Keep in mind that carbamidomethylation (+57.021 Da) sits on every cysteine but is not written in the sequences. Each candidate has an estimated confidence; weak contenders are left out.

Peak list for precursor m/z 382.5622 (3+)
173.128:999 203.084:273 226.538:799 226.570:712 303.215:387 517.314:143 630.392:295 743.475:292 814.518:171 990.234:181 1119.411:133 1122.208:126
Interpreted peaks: 303.215: y2 | 517.314: y4 | 630.392: y5 | 743.475: y6 | 814.518: y7 | 173.128: a2 | 203.084: int. MA
Best match: TVMAILVDKR
Probability: 0.99
Modified residues: none | Backbone bonds with an ion: 5 of 9 | Protein match: Iron-only hydrogenase system regulator (SAMN02745226_00758, A0A1M7SCU5) | Position in protein: 9-18 | Order not fixed by the main ion series: T1-M3, V7-D8, K9-R10

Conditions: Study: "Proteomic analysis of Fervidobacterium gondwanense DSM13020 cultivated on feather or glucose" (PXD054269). Organism of origin: Fervidobacterium gondwanense DSM 13020. Sample conditions: strain: DSM 13020; genome: CP126501. Protease used: trypsin. Acquired on Orbitrap Exploris 480.